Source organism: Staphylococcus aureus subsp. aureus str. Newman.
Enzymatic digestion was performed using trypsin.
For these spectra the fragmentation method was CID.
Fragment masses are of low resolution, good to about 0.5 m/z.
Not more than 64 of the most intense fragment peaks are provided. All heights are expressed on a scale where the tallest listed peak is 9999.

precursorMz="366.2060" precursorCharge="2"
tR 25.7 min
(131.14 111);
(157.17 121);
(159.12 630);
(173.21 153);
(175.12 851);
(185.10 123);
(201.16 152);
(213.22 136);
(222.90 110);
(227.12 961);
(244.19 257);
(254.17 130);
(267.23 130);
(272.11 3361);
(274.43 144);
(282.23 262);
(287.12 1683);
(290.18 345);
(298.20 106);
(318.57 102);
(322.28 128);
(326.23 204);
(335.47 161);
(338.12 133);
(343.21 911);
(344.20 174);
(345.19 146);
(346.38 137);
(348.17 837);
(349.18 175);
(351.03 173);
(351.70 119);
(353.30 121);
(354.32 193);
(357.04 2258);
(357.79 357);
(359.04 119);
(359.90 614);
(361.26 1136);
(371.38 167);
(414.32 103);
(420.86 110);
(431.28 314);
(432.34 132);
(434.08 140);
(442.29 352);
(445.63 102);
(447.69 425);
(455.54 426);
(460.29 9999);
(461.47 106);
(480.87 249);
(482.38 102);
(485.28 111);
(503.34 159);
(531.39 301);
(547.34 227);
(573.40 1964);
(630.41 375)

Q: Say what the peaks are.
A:
y1 175.12
y2 290.18
y3 361.26
y4 460.29
y5 573.40
y5^2+ 287.12
y6 630.41
b2 159.12
b3 272.11
y3-18 343.21
a3 244.19
parent-18^2+ 357.04
y4 13C 461.47

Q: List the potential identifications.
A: TGIVADR
Reliability: confident

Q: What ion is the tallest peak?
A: Ion: y4. m/z: 460.29. Corresponds to the last 4 residues (VADR), charge 1+.